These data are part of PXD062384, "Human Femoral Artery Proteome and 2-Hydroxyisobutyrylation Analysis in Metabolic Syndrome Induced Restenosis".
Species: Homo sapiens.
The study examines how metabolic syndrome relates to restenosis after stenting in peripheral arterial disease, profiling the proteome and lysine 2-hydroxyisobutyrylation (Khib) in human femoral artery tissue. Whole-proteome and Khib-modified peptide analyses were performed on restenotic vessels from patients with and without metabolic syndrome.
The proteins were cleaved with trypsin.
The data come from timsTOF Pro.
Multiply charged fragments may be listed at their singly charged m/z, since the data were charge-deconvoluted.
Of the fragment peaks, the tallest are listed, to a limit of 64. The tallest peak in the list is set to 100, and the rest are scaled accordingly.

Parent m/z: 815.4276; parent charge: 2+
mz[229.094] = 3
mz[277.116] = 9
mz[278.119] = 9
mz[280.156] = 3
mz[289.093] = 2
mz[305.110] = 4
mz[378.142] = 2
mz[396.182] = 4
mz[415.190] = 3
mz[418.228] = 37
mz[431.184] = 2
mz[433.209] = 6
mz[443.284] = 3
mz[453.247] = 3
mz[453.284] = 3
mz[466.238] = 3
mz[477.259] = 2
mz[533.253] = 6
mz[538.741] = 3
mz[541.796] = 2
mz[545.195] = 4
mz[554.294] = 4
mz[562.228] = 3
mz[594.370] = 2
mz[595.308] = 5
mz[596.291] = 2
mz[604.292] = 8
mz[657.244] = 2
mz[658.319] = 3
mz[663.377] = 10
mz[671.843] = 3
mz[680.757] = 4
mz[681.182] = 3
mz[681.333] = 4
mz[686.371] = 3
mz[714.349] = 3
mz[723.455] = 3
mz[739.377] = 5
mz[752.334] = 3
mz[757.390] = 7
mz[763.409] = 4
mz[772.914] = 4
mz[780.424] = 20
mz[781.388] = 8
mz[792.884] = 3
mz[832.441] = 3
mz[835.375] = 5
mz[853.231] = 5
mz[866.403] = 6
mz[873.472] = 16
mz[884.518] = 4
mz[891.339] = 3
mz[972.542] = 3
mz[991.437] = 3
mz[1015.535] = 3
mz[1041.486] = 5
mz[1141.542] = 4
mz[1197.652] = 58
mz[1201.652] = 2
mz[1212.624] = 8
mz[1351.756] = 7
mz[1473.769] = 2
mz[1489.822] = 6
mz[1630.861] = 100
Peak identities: 418.228 -> y4, 533.253 -> y5 +D, 604.292 -> y6 +A, 873.472 -> y9 +GVI, 972.542 -> y10 +V, 1197.652 -> y12 +PQ, 663.377 -> y13^2 +K, 305.110 -> b2 +[Delta:H(2)C(2)]-DY, 433.209 -> b3 +K, 658.319 -> b5 +PQ, 757.390 -> b6 +V, 1212.624 -> b11, 541.796 -> y11-H2O^2, 415.190 -> b3-H2O, 739.377 -> b6-H2O, 277.116 -> a2, 453.284 -> KPQV internal
First choice: [Delta:H(2)C(2)]-DYKPQVGVIADPSSK - favoured, 70%